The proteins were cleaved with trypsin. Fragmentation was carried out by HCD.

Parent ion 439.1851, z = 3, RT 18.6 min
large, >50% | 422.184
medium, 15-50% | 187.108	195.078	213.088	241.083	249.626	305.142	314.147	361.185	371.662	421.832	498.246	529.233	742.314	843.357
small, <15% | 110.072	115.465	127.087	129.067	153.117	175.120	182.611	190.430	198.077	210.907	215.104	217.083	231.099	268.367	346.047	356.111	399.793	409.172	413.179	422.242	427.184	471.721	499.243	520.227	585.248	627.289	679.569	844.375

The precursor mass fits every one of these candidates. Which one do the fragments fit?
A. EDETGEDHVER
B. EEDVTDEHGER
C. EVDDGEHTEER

B - EEDVTDEHGER. The b and y ions that match come to 2 for A, 12 for B and 1 for C.

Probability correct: 99%
Peak labels: 110.072 [imm. H], 175.120 [y(1)+], 187.108 [int(DV-CO)], 215.104 [int(DV)], 217.083 [int(TD)], 231.099 [a(2)+], 241.083 [b(2)-H2O+], 249.626 [y(4)++], 305.142 [y(5)-H2O++], 314.147 [y(5)++], 356.111 [b(3)-H2O+], 361.185 [y(3)+], 371.662 [y(6)++], 413.179 [y(7)-H2O++], 422.184 [y(7)++], 471.721 [y(8)++], 498.246 [y(4)+], 520.227 [y(9)-H2O++], 529.233 [y(9)++], 585.248 [y(10)-NH3++], 627.289 [y(5)+], 742.314 [y(6)+], 843.357 [y(7)+]